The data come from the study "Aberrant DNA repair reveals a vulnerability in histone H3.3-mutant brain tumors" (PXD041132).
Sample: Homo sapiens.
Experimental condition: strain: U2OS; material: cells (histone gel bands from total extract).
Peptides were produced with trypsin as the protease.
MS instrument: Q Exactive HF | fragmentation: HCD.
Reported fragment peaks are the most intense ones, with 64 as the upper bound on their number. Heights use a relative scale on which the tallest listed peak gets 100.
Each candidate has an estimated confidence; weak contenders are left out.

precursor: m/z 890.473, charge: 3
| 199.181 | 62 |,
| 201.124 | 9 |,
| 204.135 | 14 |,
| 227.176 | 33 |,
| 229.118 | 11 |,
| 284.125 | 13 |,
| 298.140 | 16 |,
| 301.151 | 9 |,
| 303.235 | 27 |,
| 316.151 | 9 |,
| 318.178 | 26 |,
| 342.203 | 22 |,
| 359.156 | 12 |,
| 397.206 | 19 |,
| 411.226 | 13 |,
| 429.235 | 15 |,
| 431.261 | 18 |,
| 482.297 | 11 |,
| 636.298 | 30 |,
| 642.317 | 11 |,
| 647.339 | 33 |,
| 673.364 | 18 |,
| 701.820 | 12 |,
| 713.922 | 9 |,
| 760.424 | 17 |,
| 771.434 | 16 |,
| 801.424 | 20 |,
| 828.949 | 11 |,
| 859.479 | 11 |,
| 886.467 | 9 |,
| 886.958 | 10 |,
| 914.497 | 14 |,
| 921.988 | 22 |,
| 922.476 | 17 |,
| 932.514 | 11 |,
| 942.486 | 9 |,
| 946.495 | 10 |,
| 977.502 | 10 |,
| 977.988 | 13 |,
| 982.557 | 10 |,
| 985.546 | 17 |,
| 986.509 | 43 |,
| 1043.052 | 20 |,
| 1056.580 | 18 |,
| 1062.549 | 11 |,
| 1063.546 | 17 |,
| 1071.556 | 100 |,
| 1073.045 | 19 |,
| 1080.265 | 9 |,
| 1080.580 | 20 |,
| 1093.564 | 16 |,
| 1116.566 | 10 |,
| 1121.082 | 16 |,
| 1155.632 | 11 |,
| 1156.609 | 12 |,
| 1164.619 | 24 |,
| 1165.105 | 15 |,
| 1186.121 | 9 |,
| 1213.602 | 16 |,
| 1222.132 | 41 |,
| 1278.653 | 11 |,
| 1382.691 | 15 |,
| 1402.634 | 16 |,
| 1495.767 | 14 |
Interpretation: ILDSVGIEADDDRLNK[Propionyl]VISELNGK
Posterior probability: 0.75
Alternative assignments: another sequence or form (confidence 0.25)
Precursor neutral mass: 2668.397 Da
Peaks accounted for: 204.135 [y2]; 318.178 [y3]; 431.261 [y4]; 647.339 [y6]; 760.424 [y7]; 859.479 [y8]; 713.922 [y12^2]; 771.434 [y13^2]; 828.949 [y14^2]; 886.467 [y15^2]; 921.988 [y16^2]; 986.509 [y17^2]; 1043.052 [y18^2]; 1071.556 [y19^2]; 1121.082 [y20^2]; 1164.619 [y21^2]; 1222.132 [y22^2]; 1278.653 [y23^2]; 227.176 [b2]; 342.203 [b3]; 429.235 [b4]; 301.151 [y3-17]; 977.502 [y17-18^2]; 977.988 [y17-17^2]; 1062.549 [y19-18^2]; 1213.602 [y22-17^2]; 411.226 [b4-18]; 946.495 [b17-18^2]; 199.181 [a2]; 201.124 [internal IS]; 229.118 [internal LD]; 298.140 [internal LDS-18]; 316.151 [internal LDS]; 359.156 [internal DSVG]